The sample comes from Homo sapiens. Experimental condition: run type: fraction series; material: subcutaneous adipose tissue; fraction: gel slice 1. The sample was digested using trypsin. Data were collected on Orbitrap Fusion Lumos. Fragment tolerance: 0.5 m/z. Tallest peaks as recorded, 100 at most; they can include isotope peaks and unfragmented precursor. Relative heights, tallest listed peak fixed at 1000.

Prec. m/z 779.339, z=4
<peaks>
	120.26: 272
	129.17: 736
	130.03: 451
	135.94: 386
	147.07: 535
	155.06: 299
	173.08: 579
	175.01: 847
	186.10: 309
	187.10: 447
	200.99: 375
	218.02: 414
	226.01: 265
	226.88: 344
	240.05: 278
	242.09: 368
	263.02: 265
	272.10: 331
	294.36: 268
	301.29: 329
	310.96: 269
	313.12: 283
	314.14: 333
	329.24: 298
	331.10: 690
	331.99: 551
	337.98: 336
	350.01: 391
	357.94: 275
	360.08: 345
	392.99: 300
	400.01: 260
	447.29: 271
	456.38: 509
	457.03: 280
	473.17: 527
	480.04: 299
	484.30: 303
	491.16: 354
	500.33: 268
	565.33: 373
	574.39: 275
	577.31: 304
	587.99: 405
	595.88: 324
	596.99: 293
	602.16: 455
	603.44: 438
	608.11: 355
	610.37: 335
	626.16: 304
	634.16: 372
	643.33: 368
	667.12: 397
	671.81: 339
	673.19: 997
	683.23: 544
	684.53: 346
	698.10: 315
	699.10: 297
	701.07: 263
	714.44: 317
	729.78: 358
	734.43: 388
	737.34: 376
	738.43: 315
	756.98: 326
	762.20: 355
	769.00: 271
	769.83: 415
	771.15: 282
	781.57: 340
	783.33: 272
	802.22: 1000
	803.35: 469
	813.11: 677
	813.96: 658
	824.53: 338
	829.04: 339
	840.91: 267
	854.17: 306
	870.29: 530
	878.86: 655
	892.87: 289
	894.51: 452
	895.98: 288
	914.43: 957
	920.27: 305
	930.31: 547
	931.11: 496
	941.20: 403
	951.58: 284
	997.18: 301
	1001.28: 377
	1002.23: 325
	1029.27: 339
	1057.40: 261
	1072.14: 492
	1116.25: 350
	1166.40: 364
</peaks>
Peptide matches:
1. RKQDDADQDM(ox)M(ox)MAGMASQAAQEAEINAR: 40%
2. RKQDDADQDM(ox)MM(ox)AGMASQAAQEAEINAR: 35%
3. RKQDDADQDM(ox)MMAGM(ox)ASQAAQEAEINAR: 10%
4. RKQDDADQDMM(ox)M(ox)AGMASQAAQEAEINAR: 10%
Measured neutral mass: 3113.327 Da
Peak assignments for the first candidate:
- 175.01: y1
- 360.08: y3
- 473.17: y4
- 602.16: y5
- 673.19: y6
- 802.22: y7
- 803.35: y7+i
- 813.11: b14^2
- 878.86: b15^2
- 914.43: b16^2
- 930.31: y8
- 1001.28: y9
- 1057.40: b19^2